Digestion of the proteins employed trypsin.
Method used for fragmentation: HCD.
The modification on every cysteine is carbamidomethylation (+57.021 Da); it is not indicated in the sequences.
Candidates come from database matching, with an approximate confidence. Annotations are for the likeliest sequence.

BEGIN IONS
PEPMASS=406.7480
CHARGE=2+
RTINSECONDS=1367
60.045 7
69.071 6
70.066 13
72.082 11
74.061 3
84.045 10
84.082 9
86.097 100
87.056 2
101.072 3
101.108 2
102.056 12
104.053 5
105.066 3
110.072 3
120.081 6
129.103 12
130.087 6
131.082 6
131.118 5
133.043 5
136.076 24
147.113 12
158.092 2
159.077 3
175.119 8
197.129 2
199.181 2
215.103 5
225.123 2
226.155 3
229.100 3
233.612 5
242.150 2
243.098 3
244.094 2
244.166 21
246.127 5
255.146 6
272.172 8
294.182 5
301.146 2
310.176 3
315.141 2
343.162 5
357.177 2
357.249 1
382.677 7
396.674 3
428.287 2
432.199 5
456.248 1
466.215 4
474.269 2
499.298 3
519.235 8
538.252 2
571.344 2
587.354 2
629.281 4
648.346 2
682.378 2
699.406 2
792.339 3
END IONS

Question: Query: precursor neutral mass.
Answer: Evaluating 2 × (m/z − 1.00728) gives 811.481 Da.

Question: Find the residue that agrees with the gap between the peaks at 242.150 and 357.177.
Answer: The gap amounts to 115.027; the matching residue is aspartate (D) at residue mass 115.027.

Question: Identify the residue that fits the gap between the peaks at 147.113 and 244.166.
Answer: The gap equals 97.053 and corresponds to proline (P), which has a residue mass of 97.053.

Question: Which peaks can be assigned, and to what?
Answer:
y(1)	147.113
y(2)	244.166
y(3)	357.249
y(5)	571.344
y(6)	699.406
b(2)	242.150
b(3)	357.177
b(4)	456.248
y(1)-H2O	129.103
y(1)-NH3	130.087
y(2)-H2O	226.155
y(6)-NH3	682.378
b(2)-NH3	225.123
internal DV	215.103
internal QD	244.094
internal QDV	343.162
imm P	70.066
imm V	72.082
imm Q-NH3	84.045
imm K-NH3	84.082
imm L/I	86.097
imm Q	101.072
imm K	101.108

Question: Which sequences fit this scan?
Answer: IQDVIPK
ID confidence: very strong
Not ruled out: none
Apparently also in the isolation window: HRGDYYAEISCPR (4+, m/z 406.69): y(1) 175.119, y(2) 272.172, b(4) 466.215, y(4) 519.235, b(5) 629.281, b(6) 792.339